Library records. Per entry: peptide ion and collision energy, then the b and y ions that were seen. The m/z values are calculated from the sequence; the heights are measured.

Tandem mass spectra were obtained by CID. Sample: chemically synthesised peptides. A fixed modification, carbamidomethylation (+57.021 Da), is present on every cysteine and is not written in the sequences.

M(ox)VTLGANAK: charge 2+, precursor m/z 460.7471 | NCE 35
147.113 1 y1
202.119 1 y4++
218.150 4 y2
247.111 36 b2
287.171 1 y6++
332.193 7 y3
337.695 1 y7++
348.159 13 b3
387.229 1 y8++
403.230 4 y4
461.243 1 b4
518.264 2 b5
573.336 27 y6
589.301 3 b6
674.383 100 y7
703.344 1 b7
773.452 3 y8
774.381 3 b8

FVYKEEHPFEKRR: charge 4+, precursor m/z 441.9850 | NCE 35
153.777 1 y3+++
166.114 1 y2++
175.119 2 y1
230.161 17 y3++
245.814 1 y5+++
247.144 5 b2
278.164 5 y6+++
294.682 1 y4++
323.851 2 y7+++
331.220 1 y2
334.176 1 b5++
344.171 1 b8+++
366.865 5 y8+++
368.217 1 y5++
393.194 1 b9+++
398.697 1 b6++
409.879 1 y9+++
410.207 1 b3
416.743 22 y6++
436.208 1 b10+++
452.577 7 y10+++
459.315 1 y3
467.227 5 b7++
485.272 3 y7++
506.932 100 y11+++
515.753 1 b8++
530.940 3 b12+++
538.302 1 b4
539.955 16 y12+++
549.794 3 y8++
588.358 1 y4
614.315 15 y9++
653.809 15 b10++
667.345 4 b5
678.363 5 y10++
717.856 1 b11++
735.426 1 y5
759.894 1 y11++
796.388 1 b6
832.479 1 y6
933.446 1 b7
969.538 1 y7
1177.568 1 b9

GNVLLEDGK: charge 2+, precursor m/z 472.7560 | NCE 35
147.113 1 y1
172.072 26 b2
204.134 4 y2
271.140 44 b3
281.148 1 y5++
319.161 10 y3
384.224 30 b4
387.224 5 y7++
444.245 1 y8++
448.204 40 y4
497.308 20 b5
561.288 81 y5
626.351 6 b6
674.372 100 y6
741.378 4 b7
773.440 22 y7
798.399 1 b8

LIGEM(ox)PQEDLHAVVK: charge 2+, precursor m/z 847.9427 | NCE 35
246.181 2 y2
284.197 1 b3
345.250 4 y3
391.232 1 y7++
413.239 3 b4
416.287 7 y4
519.783 1 y9++
553.346 8 y5
560.275 11 b5
568.309 6 y10++
640.303 1 b11++
641.827 16 y11++
657.328 1 b6
666.430 12 y6
675.822 3 b12++
706.348 4 y12++
725.356 11 b13++
734.859 63 y13++
774.890 11 b14++
781.457 11 y7
785.386 2 b7
791.401 7 y14++
910.499 6 y8
914.429 3 b8
1029.456 7 b9
1038.558 2 y9
1135.611 100 y10
1142.540 4 b10
1279.599 8 b11
1282.646 12 y11
1350.636 7 b12
1411.689 1 y12
1449.704 11 b13
1468.710 5 y13
1548.773 3 b14

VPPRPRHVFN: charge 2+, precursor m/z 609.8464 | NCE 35
197.128 2 b2
274.171 1 b5++
280.129 3 y2
352.222 1 b6++
379.198 3 y3
385.209 1 y6++
420.751 10 b7++
450.282 16 b4
463.259 8 y7++
470.285 11 b8++
516.257 13 y4
543.820 100 b9++
547.335 8 b5
560.312 27 y9++
703.436 16 b6
769.410 22 y6
840.495 1 b7
925.511 7 y7
939.564 1 b8
1022.564 6 y8
1086.632 7 b9

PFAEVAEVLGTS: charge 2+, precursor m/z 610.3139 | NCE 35
207.098 9 y2
245.128 6 b2
264.119 14 y3
316.166 6 b3
377.203 43 y4
445.208 12 b4
476.271 69 y5
544.277 48 b5
605.314 1 y6
615.314 19 b6
676.351 28 y7
744.356 82 b7
775.420 9 y8
843.425 100 b8
904.462 6 y9
956.509 75 b9
975.499 2 y10
1013.530 34 b10
1114.578 4 b11
1122.568 1 y11

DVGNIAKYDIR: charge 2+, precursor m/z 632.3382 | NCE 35
215.103 1 b2
272.124 1 b3
288.203 70 y2
383.216 1 y6++
386.167 3 b4
403.230 2 y3
431.227 1 b8++
439.758 1 y7++
488.740 1 b9++
496.780 1 y8++
499.251 5 b5
525.291 10 y9++
545.282 1 b10++
566.293 6 y4
570.288 2 b6
574.825 23 y10++
694.388 5 y5
698.383 1 b7
765.425 16 y6
861.446 6 b8
878.509 4 y7
976.473 100 b9
992.552 1 y8
1049.574 2 y9
1089.557 1 b10

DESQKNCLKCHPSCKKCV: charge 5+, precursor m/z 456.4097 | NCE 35
203.610 1 y3++
232.117 1 y5+++
245.077 40 b2
261.128 1 y6+++
267.657 1 y4++
332.109 3 b3
351.656 2 b6++
368.510 3 b9+++
391.188 29 y6++
392.509 5 y9+++
406.212 8 y3
421.853 6 b10+++
431.672 15 b7++
435.207 25 y10+++
439.715 100 y7++
460.167 2 b4
467.540 13 b11+++
488.214 7 b8++
508.244 19 y8++
526.245 62 y12+++
528.901 11 b13+++
534.307 7 y4
552.261 8 b9++
582.245 3 b14+++
588.260 11 y9++
588.262 11 b5
606.958 41 y14+++
632.276 2 b10++
649.644 3 y15+++
652.307 6 y10++
667.641 3 b16+++
678.655 3 y16+++
694.337 5 y5
700.806 22 b11++
702.305 8 b6
708.849 2 y11++
721.669 1 y17+++
749.332 1 b12++
781.370 2 y6
788.864 1 y12++
845.886 1 y13++
862.336 1 b7
872.864 1 b14++
878.422 2 y7
936.911 1 b15++
975.420 1 b8
1015.481 1 y8
1017.479 1 y16++
1103.515 1 b9
1303.607 1 y10
1416.691 1 y11

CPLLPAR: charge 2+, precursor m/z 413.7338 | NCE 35
175.119 6 y1
228.650 1 y4++
246.156 2 y2
258.091 10 b2
285.192 1 y5++
333.719 25 y6++
343.209 100 y3
371.175 30 b3
456.293 40 y4
484.259 23 b4
569.377 43 y5
581.312 1 b5
652.349 2 b6
666.430 4 y6

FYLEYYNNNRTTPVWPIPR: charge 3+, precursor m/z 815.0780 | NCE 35
272.172 1 y2
311.139 11 b2
334.698 1 y5++
384.232 1 y6++
385.256 1 y3
424.223 4 b3
432.758 10 y7++
482.309 21 y4
483.282 6 y8++
553.266 9 b4
611.856 4 y10++
668.388 23 y5
668.878 23 y11++
689.315 9 b10++
716.329 10 b5
725.899 7 y12++
739.839 8 b11++
767.456 8 y6
782.921 26 y13++
790.362 35 b12++
838.889 1 b13++
864.452 100 y14++
864.509 100 y7
879.392 10 b6
888.423 10 b14++
945.984 58 y15++
965.557 7 y8
981.463 12 b15++
993.435 2 b7
1029.989 1 b16++
1067.047 91 y17++
1107.478 1 b8
1135.057 1 b18++
1221.521 1 b9
1222.705 1 y10
1377.622 1 b10
1450.791 1 y12
1478.670 1 b11
1564.834 1 y13
1579.718 6 b12
1775.839 1 b14

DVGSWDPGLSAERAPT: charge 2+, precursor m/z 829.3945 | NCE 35
272.124 1 b3
288.155 2 y3
359.156 5 b4
444.257 9 y4
451.241 1 y9++
545.235 5 b5
557.280 1 y11++
573.299 11 y5
644.336 13 y6
650.320 7 y12++
660.262 43 b6
685.820 2 b13++
693.836 6 y13++
721.339 17 b14++
722.347 30 y14++
731.368 33 y7
757.315 2 b7
769.865 17 b15++
814.337 3 b8
844.452 3 y8
901.474 4 y9
927.421 23 b9
998.527 100 y10
1014.453 7 b10
1085.490 5 b11
1113.553 29 y11
1214.532 6 b12
1299.633 7 y12
1370.634 8 b13
1386.665 1 y13
1441.671 33 b14
1443.686 2 y14

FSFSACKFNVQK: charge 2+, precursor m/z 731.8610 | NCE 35
235.108 8 b2
275.171 13 y2
374.240 11 y3
382.176 2 b3
382.227 2 y6++
462.242 5 y7++
469.208 7 b4
488.223 26 b8++
488.283 26 y4
497.761 4 y8++
540.245 7 b5
541.277 23 y9++
545.245 6 b9++
594.779 10 b10++
614.811 100 y10++
635.351 50 y5
658.327 59 y11++
658.808 59 b11++
700.276 46 b6
763.446 33 y6
828.371 10 b7
923.477 76 y7
975.439 22 b8
994.514 49 y8
1081.546 47 y9
1089.482 20 b9
1188.551 47 b10
1228.614 11 y10
1315.646 2 y11
1316.609 29 b11

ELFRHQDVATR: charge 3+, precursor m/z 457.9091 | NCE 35
174.106 1 y3++
175.119 5 y1
223.640 1 y4++
243.134 3 b2
273.655 1 b4++
276.167 4 y2
281.153 1 y5++
342.185 10 b5++
345.182 12 y6++
347.204 20 y3
390.202 1 b3
406.214 12 b6++
413.712 11 y7++
446.272 100 y4
463.728 5 b7++
491.762 10 y8++
513.262 5 b8++
546.303 2 b4
548.780 2 b9++
561.299 26 y5
565.297 34 y9++
599.304 4 b10++
621.839 2 y10++
683.362 7 b5
689.358 6 y6
811.421 1 b6
826.417 1 y7

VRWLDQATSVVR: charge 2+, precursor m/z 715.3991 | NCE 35
256.177 3 b2
274.187 1 y2
316.690 1 y6++
373.256 1 y3
435.235 1 b7++
438.233 1 y8++
442.256 1 b3
460.288 2 y4
485.759 1 b8++
529.275 1 b9++
555.340 4 b4
561.336 4 y5
578.809 1 b10++
587.814 1 y10++
628.343 1 b11++
632.373 5 y6
665.865 1 y11++
670.367 100 b5
760.431 92 y7
798.426 2 b6
869.463 2 b7
875.458 12 y8
970.510 2 b8
988.542 7 y9
1057.542 2 b9
1156.611 6 b10
1174.621 16 y10
1255.679 10 b11